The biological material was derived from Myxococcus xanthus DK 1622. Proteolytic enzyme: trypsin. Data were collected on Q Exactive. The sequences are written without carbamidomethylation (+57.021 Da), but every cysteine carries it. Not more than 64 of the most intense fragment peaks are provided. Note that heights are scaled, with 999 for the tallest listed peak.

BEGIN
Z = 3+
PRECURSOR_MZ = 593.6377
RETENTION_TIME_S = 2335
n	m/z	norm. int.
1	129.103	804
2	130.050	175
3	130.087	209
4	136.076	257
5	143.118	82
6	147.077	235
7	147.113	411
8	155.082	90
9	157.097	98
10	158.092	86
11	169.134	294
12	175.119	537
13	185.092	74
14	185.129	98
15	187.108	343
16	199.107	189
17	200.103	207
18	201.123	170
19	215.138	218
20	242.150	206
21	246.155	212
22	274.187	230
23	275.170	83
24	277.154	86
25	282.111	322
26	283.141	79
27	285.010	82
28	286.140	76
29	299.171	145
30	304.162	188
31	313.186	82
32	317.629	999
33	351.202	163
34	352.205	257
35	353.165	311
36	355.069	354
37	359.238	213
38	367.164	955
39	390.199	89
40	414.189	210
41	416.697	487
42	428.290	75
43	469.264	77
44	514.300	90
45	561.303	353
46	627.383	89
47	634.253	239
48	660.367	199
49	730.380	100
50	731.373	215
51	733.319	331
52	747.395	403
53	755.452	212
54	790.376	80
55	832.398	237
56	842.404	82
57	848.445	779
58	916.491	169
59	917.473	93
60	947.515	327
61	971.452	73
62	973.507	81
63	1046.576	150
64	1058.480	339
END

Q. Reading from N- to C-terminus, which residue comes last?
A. The residue is arginine (R).

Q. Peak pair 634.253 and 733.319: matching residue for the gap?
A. Observed 99.066, residue mass 99.068, matched to valine (V).

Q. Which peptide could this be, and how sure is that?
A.
1. HCHQAVVVTSVSDLAR (99%)

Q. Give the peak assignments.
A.
- 175.12: y1
- 246.16: y2
- 359.24: y3
- 561.30: y5
- 660.37: y6
- 747.40: y7
- 848.45: y8
- 947.52: y9
- 1046.58: y10
- 282.11: b4^2
- 634.25: b5
- 317.63: b5^2
- 733.32: b6
- 367.16: b6^2
- 416.70: b7^2
- 158.09: y1-17
- 730.38: y7-17
- 185.13: internal LA
- 187.11: internal SV
- 200.10: internal QA
- 201.12: internal VT
- 299.17: internal QAV
Probable second peptide in the scan: DVAM[+15.9949]QIAAAGPK, 2+, precursor 594.31. Ions: y1 147.11, b3 286.14, y6 514.30, y7 627.38, y10 973.51